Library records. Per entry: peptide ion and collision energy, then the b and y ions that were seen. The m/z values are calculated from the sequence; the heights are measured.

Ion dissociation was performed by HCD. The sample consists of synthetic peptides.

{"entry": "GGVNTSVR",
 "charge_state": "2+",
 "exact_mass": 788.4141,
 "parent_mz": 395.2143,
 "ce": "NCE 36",
 "moz": [115.050, 175.119, 214.119, 274.187, 361.219, 462.267, 576.310, 675.378],
 "I": [50, 630, 90, 120, 250, 400, 1000, 30],
 "ann": ["b(2)", "y(1)", "b(3)", "y(2)", "y(3)", "y(4)", "y(5)", "y(6)"]}

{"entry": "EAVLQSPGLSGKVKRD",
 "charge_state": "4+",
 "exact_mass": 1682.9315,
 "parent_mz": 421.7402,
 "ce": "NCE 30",
 "moz": [134.045, 201.087, 259.158, 290.146, 300.155, 323.206, 351.716, 352.877, 381.888, 395.233, 413.239, 418.241, 451.775, 480.285, 517.309, 528.812, 541.298, 572.328, 636.357, 645.404, 692.899, 702.426, 789.458, 902.542, 959.563, 1056.616],
 "I": [80, 90, 20, 30, 170, 20, 40, 540, 40, 320, 100, 90, 160, 560, 110, 1000, 50, 320, 20, 30, 20, 80, 170, 30, 60, 10],
 "ann": ["y(1)", "b(2)", "y(4) 2+", "y(2)", "b(3)", "y(5) 2+", "y(6) 2+", "y(10) 3+", "y(11) 3+", "y(7) 2+", "b(4)", "y(3)", "y(8) 2+", "y(9) 2+", "y(4)", "y(10) 2+", "b(5)", "y(11) 2+", "y(12) 2+", "y(5)", "y(13) 2+", "y(6)", "y(7)", "y(8)", "y(9)", "y(10)"]}

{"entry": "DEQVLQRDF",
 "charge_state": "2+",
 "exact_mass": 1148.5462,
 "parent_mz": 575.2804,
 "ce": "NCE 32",
 "moz": [166.086, 245.077, 281.113, 339.682, 373.135, 437.214, 472.204, 565.273, 585.288, 678.357, 777.425, 869.448, 905.484, 984.474],
 "I": [80, 310, 30, 20, 460, 240, 110, 460, 20, 1000, 600, 30, 280, 30],
 "ann": ["y(1)", "b(2)", "y(2)", "y(5) 2+", "b(3)", "y(3)", "b(4)", "y(4)", "b(5)", "y(5)", "y(6)", "b(7)", "y(7)", "b(8)"]}

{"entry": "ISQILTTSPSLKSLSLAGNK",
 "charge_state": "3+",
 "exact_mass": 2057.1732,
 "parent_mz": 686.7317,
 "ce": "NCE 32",
 "moz": [147.113, 201.123, 261.156, 318.177, 329.182, 389.214, 442.266, 459.274, 502.298, 515.816, 555.350, 559.332, 589.330, 607.859, 651.375, 701.899, 702.414, 752.422, 789.446, 808.965, 865.507, 899.520, 917.541, 929.536, 973.052, 1030.625, 1117.658, 1214.710, 1301.742, 1356.773, 1402.790, 1503.838, 1616.922],
 "I": [80, 170, 80, 220, 620, 190, 240, 30, 70, 20, 30, 50, 170, 590, 360, 380, 330, 830, 360, 1000, 340, 10, 210, 50, 170, 70, 80, 480, 160, 20, 110, 90, 40],
 "ann": ["y(1)", "b(2)", "y(2)", "y(3)", "b(3)", "y(4)", "b(4)", "y(9) 2+", "y(5)", "y(10) 2+", "b(5)", "y(11) 2+", "y(6)", "y(12) 2+", "y(13) 2+", "y(14) 2+", "y(7)", "y(15) 2+", "y(8)", "y(16) 2+", "y(17) 2+", "b(18) 2+", "y(9)", "y(18) 2+", "y(19) 2+", "y(10)", "y(11)", "y(12)", "y(13)", "b(13)", "y(14)", "y(15)", "y(16)"]}

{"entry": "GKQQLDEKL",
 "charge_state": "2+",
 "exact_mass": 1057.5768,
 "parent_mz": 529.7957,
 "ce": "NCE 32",
 "moz": [132.102, 186.124, 260.197, 314.182, 389.239, 442.241, 464.248, 504.266, 555.325, 617.350, 670.352, 745.409, 799.394, 873.468],
 "I": [154, 1000, 500, 461, 500, 154, 115, 385, 192, 269, 577, 308, 308, 539],
 "ann": ["y(1)", "b(2)", "y(2)", "b(3)", "y(3)", "b(4)", "b(8) 2+", "y(4)", "b(5)", "y(5)", "b(6)", "y(6)", "b(7)", "y(7)"]}

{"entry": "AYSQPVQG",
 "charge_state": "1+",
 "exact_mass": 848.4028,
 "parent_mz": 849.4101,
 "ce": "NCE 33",
 "moz": [204.098, 235.108, 303.166, 322.140, 400.219, 450.198, 528.278, 547.251, 646.320],
 "I": [740, 360, 100, 100, 1000, 100, 20, 80, 60],
 "ann": ["y(2)", "b(2)", "y(3)", "b(3)", "y(4)", "b(4)", "y(5)", "b(5)", "b(6)"]}

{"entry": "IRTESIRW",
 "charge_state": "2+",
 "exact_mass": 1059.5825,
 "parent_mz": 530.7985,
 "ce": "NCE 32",
 "moz": [205.097, 270.192, 361.198, 371.240, 428.754, 474.257, 500.283, 561.314, 587.315, 690.357, 700.399, 791.405],
 "I": [190, 150, 80, 80, 620, 130, 190, 280, 410, 200, 420, 1000],
 "ann": ["y(1)", "b(2)", "y(2)", "b(3)", "b(7) 2+", "y(7) 2+", "b(4)", "y(4)", "b(5)", "y(5)", "b(6)", "y(6)"]}

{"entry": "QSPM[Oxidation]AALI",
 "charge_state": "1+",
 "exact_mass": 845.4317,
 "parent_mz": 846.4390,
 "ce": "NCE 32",
 "moz": [216.098, 245.186, 313.151, 460.186, 531.223, 602.260, 631.348, 715.344],
 "I": [384, 96, 96, 96, 219, 329, 1000, 164],
 "ann": ["b(2)", "y(2)", "b(3)", "b(4)", "b(5)", "b(6)", "y(6)", "b(7)"]}